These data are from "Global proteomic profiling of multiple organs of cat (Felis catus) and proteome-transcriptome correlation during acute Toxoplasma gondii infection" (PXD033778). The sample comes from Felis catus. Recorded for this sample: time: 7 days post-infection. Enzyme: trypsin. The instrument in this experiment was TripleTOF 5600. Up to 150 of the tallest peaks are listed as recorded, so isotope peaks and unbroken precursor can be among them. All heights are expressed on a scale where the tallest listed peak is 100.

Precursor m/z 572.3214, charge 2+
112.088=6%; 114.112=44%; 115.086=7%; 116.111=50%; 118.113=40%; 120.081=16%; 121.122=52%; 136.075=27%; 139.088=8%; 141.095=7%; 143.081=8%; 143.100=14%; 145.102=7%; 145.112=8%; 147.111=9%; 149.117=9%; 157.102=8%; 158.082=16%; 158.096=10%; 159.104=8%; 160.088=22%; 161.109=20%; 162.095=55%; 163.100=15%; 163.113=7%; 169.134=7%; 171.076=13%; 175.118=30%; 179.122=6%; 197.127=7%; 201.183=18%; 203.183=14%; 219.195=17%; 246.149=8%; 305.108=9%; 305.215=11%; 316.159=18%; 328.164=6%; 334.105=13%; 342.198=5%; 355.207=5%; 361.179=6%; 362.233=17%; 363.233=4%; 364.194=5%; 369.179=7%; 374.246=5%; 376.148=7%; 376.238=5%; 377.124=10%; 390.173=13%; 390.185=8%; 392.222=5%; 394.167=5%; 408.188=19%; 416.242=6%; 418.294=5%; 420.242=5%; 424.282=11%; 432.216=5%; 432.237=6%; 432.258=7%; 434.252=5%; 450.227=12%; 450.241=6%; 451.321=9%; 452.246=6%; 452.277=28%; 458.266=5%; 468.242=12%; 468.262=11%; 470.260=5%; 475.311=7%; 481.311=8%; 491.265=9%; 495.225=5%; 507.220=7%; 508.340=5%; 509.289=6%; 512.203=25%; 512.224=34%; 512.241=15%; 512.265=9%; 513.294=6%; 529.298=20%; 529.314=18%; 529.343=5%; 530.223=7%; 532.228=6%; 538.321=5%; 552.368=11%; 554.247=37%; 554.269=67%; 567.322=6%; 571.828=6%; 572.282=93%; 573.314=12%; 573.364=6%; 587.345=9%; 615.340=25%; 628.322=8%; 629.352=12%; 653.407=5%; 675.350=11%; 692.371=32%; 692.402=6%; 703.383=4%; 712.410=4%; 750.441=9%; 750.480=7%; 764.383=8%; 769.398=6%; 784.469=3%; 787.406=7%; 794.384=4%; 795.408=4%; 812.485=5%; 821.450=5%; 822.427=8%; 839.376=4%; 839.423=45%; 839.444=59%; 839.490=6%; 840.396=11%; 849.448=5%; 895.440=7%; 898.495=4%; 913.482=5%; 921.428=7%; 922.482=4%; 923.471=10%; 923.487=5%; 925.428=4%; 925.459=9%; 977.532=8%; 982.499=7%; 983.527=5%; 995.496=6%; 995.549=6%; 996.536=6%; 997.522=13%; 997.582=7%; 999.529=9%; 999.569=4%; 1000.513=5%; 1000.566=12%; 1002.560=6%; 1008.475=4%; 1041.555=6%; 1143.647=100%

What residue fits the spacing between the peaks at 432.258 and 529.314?
The residue mass of proline (P) is 97.053, which matches the gap of 97.056.

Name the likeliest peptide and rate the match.
[+304.2054]-FYPVSAR
Assignment confidence: probable
Alternatives: none found

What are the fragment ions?
1143.65	parent
121.12	reporter
116.11	reporter
114.11	reporter
118.11	reporter
692.37	y6
175.12	y1
452.28	b1
136.08	imm. Y
615.34	b2
529.31	y5
316.16	y3-NH3
675.35	y6-NH3
424.28	a1
587.35	a2
432.26	y4
112.09	imm. R-NH3
898.50	b5

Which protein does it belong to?
ATPase H+ transporting accessory protein 1 (ATP6AP1, A0ABI7VTV7), residues 326 to 332.

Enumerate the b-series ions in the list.
b1, b2 and b5.

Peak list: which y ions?
y1, y4, y5 and y6.